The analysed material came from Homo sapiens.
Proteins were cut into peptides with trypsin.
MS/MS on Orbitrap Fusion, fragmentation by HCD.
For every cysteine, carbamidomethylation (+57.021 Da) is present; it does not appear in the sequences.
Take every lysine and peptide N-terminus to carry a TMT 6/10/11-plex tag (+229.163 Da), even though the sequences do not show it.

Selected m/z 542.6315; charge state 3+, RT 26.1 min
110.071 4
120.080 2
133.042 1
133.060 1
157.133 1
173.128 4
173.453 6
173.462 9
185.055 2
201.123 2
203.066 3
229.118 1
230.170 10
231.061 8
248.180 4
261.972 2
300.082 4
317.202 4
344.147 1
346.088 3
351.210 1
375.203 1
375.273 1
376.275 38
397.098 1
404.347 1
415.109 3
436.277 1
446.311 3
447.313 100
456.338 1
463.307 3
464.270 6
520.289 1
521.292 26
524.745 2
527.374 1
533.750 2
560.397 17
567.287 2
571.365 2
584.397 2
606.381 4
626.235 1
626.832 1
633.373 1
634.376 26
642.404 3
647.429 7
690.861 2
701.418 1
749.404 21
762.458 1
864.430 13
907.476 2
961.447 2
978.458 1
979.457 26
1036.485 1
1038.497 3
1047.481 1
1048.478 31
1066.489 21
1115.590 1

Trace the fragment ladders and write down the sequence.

Charge 3+ and m/z 542.6315 put the neutral mass of the precursor at 1624.873 Da.

y series, read from the C-terminus, starting from water plus a proton (19.018):
y1 376.275: +357.257 = K(+229.16)
y2 447.313: +71.038 = A
y3 560.397: +113.084 = L/I
y4 647.429: +87.032 = S
y5 762.458: +115.029 = D
Final y -> MH+: 863.42 = an unread stretch

Reading from the N-terminal end, the b series starts at a proton (1.007):
b1 317.202: +316.195 = S with the terminal +229.16
b2 464.270: +147.068 = F
b3 521.292: +57.022 = G
b4 634.376: +113.084 = L/I
b5 749.404: +115.028 = D
b6 864.430: +115.026 = D
b7 979.457: +115.027 = D
b8 1066.489: +87.032 = S
Delta mass, final b ion to full peptide (MH+ minus water): 541.38 = an unread stretch

matched_peptide = SFGLDDDSLAK; calculated_mass = 1624.871 Da. These steps cannot tell L from I.

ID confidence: 99%
What each peak is: immonium F = 120.080; SL-CO internal = 173.128; DS-H2O internal = 185.055; SL internal = 201.123; DS internal = 203.066; LD internal = 229.118; intact tag = 230.170; DD internal = 231.061; b1 = 317.202; LDD internal = 344.147; DDD internal = 346.088; y1 = 376.275; a2 = 436.277; y2 = 447.313; b2 = 464.270; b3 = 521.292; y3 = 560.397; a4 = 606.381; b4 = 634.376; y4 = 647.429; b5 = 749.404; y5 = 762.458; b6 = 864.430; b7-H2O = 961.447; b7 = 979.457; a8 = 1038.497; b8-H2O = 1048.478; b8 = 1066.489